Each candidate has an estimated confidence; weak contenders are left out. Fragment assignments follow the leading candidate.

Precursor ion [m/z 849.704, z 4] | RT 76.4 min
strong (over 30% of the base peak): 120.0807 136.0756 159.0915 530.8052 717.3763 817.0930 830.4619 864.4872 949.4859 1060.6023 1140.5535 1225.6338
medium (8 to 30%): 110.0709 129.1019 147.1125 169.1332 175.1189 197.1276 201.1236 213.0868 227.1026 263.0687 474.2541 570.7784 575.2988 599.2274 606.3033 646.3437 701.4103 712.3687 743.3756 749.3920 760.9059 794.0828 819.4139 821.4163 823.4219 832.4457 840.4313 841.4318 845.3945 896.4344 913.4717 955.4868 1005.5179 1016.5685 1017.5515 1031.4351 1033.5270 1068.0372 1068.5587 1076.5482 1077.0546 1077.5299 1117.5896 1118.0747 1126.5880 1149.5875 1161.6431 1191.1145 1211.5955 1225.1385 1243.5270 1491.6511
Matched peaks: {"imm. H": 110.0709, "y1-H2O": 129.1019, "y1": 147.1125, "y5": 575.2988, "y6": 646.3437, "y7": 717.3763, "b23^3": 794.0828, "y8": 830.4619, "b16-H2O^2": 832.4457, "b16^2": 841.4318, "b9": 896.4344, "b10-H2O": 949.4859, "b18^2": 955.4868, "y10": 1016.5685, "b20^2": 1033.5270, "b21-H2O^2": 1068.0372, "b21^2": 1077.0546, "b22-H2O^2": 1117.5896, "b22^2": 1126.5880, "b24-H2O^2": 1225.1385, "b24-NH3^2": 1225.6338}
Interpretation: SALLASHTDAHVDLLHLDVGSVQSVLAAAEEVK - probable
Modified residues: none
Molecular formula: C148H243N41O50
Intensity explained: 33%
Bonds covered: 12 of 32
Precursor neutral mass: 3394.787 Da

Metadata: The sample was taken from Scophthalmus maximus. Sample conditions: material: liver lipid droplets; time: 48 hours post-injection; treatment: PBS injection (control). The sample was digested using trypsin. The measurements used Q Exactive HF as the mass spectrometer and HCD for fragmentation.